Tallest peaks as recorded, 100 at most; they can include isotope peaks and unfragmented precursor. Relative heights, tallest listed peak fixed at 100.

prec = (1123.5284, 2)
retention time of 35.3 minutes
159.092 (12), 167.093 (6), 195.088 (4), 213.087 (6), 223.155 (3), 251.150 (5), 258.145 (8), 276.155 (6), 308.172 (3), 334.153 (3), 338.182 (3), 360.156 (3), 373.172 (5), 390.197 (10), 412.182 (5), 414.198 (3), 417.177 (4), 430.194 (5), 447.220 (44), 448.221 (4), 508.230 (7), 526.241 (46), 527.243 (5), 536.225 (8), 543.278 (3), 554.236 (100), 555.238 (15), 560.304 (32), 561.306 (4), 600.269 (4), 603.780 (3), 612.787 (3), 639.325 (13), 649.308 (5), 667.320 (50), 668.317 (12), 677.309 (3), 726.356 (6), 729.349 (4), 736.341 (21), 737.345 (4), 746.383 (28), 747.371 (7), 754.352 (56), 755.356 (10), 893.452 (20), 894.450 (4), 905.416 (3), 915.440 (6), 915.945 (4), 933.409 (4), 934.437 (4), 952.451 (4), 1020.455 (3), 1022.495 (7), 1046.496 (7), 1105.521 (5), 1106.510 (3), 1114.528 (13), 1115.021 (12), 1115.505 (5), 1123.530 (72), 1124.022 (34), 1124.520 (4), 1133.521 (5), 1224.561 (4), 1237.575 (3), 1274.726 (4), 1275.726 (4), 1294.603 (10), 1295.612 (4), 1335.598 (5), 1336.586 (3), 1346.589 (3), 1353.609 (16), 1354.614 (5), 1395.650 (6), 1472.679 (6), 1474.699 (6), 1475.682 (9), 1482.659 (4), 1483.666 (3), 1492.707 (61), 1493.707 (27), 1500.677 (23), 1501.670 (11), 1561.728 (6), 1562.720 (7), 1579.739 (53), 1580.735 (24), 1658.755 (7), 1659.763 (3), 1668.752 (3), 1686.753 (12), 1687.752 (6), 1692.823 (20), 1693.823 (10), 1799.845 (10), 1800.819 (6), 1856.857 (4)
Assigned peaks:
y2 +EK: 276.155
y3 +N: 390.197
y4 +G: 447.220
y5 +L: 560.304
y6 +W: 746.383
y7 +F: 893.452
y8 +E: 1022.495
y10 +NT: 1237.575
y11 +G: 1294.603
y12 +T: 1395.650
y13 +P: 1492.707
y14 +S: 1579.739
y15 +L: 1692.823
y16²⁺ +H: 915.440
b2 +[Delta:H(2)C(2)]-EG: 213.087
b3 +F: 360.156
b4 +G: 417.177
b5 +H: 554.236
b6 +L: 667.320
b7 +S: 754.352
b9 +PT: 952.451
b12 +GNT: 1224.561
b12²⁺: 612.787
b13 +E: 1353.609
b13²⁺: 677.309
b14 +F: 1500.677
b15 +W: 1686.753
b16 +L: 1799.845
b17 +G: 1856.857
y2-H2O: 258.145
y3-NH3: 373.172
y4-NH3: 430.194
y5-NH3: 543.278
y13-H2O: 1474.699
y13-NH3: 1475.682
y14-H2O: 1561.728
y14-NH3: 1562.720
b5-H2O: 536.225
b6-H2O: 649.308
b7-H2O: 736.341
b9-H2O: 934.437
b12-H2O²⁺: 603.780
b13-H2O: 1335.598
b14-H2O: 1482.659
b15-H2O: 1668.752
a5: 526.241
a6: 639.325
a7: 726.356
a14: 1472.679
a15: 1658.755
precursor-H2O²⁺: 1114.528
precursor²⁺: 1123.530
int. GH-CO: 167.093
int. GH: 195.088
int. HL-CO: 223.155
int. HL: 251.150
int. GHL: 308.172
int. FW: 334.153
int. HLS: 338.182
int. LGNE: 414.198
immonium W: 159.092
y4 iso1: 448.221
a5 iso1: 527.243
b5 iso1: 555.238
y5 iso1: 561.306
b6 iso1: 668.317
b7-H2O iso1: 737.345
b7 iso1: 755.356
y7 iso1: 894.450
y16²⁺ iso1: 915.945
precursor-H2O²⁺ iso1: 1115.021
precursor²⁺ iso1: 1124.022
precursor²⁺ iso2: 1124.520
y11 iso1: 1295.612
b13 iso1: 1354.614
b14-H2O iso1: 1483.666
y13 iso1: 1493.707
b14 iso1: 1501.670
y14 iso1: 1580.735
a15 iso1: 1659.763
b15 iso1: 1687.752
y15 iso1: 1693.823
Possible sequences:
#1 [Delta:H(2)C(2)]-EGFGHLSPTGNTEFWLGNEK 75%
Observed mass: 2245.042 Da

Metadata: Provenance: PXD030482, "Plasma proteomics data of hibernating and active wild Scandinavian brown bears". Biological source: Ursus arctos arctos. EDTA plasma denatured with deoxycholate, reduced, alkylated, 50K MWCO filtration, permeate trypsin digested, StageTip desalted; nanoLC (C18, 60 min gradient) Q Exactive HF, data-dependent top-20 HCD, positive mode. Experimental condition: material: blood plasma (EDTA); extract: 50K MWCO filter permeate. Protein cleavage by trypsin. Spectra were recorded on Q Exactive HF using HCD fragmentation.